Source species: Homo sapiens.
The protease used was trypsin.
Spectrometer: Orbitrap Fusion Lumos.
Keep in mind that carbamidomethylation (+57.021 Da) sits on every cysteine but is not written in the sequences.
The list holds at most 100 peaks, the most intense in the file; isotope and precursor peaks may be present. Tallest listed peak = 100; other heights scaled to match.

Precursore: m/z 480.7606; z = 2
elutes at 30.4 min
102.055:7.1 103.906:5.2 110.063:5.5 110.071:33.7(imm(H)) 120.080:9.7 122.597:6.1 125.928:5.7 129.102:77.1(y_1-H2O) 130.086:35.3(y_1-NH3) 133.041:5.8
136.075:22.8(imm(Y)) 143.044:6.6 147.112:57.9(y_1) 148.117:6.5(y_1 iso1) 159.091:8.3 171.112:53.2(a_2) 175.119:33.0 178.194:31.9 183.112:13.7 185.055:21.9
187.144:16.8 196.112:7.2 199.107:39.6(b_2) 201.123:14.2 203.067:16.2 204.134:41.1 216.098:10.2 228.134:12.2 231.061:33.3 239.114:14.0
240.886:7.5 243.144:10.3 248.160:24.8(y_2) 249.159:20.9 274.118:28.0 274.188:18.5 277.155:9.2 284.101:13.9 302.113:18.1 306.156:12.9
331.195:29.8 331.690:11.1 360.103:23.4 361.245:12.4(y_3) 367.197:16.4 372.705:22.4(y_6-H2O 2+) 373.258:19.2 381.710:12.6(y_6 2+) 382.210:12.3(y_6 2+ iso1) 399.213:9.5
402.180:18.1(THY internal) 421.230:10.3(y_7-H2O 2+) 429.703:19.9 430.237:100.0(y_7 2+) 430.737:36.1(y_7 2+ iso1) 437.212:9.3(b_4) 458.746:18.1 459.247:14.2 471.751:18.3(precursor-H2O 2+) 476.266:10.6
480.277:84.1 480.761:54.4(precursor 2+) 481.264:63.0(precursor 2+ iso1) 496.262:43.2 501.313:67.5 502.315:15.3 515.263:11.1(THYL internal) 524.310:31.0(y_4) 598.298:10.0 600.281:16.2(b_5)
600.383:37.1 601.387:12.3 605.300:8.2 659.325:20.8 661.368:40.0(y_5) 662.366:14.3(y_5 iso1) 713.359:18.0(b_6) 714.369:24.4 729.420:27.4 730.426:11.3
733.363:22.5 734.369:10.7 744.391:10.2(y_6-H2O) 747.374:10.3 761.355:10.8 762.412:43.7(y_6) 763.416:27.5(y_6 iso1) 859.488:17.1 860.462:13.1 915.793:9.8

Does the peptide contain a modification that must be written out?
No.

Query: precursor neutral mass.
Applying (m/z − 1.00728) × 2 yields 959.507 Da.

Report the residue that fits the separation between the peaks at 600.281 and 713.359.
The residue matching the gap of 113.078 is leucine or isoleucine (L/I), residue mass 113.084.

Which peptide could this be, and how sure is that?
TPTHYLTK (0.99)

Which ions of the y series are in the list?
y1, y2, y3, y4, y5, y6 and y7.